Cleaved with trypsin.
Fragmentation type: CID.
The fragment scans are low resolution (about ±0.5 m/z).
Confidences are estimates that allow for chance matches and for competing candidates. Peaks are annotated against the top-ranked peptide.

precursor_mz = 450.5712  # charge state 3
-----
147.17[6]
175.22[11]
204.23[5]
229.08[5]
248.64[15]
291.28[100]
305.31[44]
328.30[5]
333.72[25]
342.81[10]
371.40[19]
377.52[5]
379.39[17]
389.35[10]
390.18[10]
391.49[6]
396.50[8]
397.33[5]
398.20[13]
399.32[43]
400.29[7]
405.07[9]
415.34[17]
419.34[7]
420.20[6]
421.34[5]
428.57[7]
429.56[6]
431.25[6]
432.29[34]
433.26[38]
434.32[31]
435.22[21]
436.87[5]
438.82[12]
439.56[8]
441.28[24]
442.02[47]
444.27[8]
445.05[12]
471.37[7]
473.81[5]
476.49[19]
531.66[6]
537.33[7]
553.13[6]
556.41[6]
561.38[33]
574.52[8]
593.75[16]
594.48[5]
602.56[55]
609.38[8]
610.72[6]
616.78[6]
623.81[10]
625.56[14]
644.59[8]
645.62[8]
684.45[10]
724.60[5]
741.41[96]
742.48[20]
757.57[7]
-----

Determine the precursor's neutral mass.
With 1.00728 as the proton mass, (m/z − 1.00728) × 3 = 1348.692 Da.

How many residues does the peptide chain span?
A total of 11 residues.

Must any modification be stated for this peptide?
Affirmative: oxidation on M8.

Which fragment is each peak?
147.17 (y(1)); 556.41 (y(4)); 684.45 (y(5)); 342.81 (y(5)^2+); 741.41 (y(6)); 371.40 (y(6)^2+); 476.49 (y(8)^2+); 399.32 (b(3)); 248.64 (b(4)^2+); 609.38 (b(5)); 305.31 (b(5)^2+); 333.72 (b(6)^2+); 398.20 (b(7)^2+); 471.37 (b(8)^2+); 602.56 (b(10)^2+); 400.29 (b(3) 13C); 742.48 (y(6) 13C)

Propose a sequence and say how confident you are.
NRQPLGQM(+15.99)YVK [confident, 99%]

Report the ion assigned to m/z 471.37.
Ion b(8)^2+ is the peak at m/z 471.37: the first 8 residues (NRQPLGQM), charge 2+.

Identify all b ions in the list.
b3, b4, b5, b6, b7, b8 and b10.

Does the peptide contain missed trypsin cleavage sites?
Missed cleavage count: 1; located after R2.

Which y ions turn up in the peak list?
y1, y4, y5, y6 and y8.